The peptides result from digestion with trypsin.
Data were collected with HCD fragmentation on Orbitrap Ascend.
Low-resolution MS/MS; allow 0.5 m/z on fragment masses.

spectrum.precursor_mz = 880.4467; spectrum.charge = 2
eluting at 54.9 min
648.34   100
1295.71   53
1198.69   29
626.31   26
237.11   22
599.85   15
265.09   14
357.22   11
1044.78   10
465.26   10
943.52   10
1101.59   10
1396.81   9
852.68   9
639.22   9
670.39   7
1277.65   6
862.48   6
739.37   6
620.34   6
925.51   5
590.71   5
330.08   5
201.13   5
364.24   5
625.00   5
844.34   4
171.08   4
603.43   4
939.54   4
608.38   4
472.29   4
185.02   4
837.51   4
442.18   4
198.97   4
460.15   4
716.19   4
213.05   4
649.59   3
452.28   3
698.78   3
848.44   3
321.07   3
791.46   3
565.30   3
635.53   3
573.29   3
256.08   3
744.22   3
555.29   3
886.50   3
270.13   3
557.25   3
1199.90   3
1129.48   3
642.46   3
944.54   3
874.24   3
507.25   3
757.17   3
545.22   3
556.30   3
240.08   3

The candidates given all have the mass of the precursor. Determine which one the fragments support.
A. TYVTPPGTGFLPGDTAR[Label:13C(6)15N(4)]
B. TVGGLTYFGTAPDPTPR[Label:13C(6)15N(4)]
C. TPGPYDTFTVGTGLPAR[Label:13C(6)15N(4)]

Answer: A
Ion types: b and y; matched: 21 for A, 2 for B and 5 for C.

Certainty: 99%
Fragment matches: 185.02 [y1+]; 256.08 [y2+]; 357.22 [y3+]; 472.29 [y4+]; 626.31 [y6+]; 886.50 [y8+]; 943.52 [y9+]; 1101.59 [y11+]; 1198.69 [y12+]; 599.85 [y12++]; 1295.71 [y13+]; 648.34 [y13++]; 1396.81 [y14+]; 265.09 [b2+]; 364.24 [b3+]; 465.26 [b4+]; 608.38 [y6-H2O+]; 925.51 [y9-H2O+]; 1277.65 [y13-H2O+]; 237.11 [a2+]; 944.54 [y9+ 13C]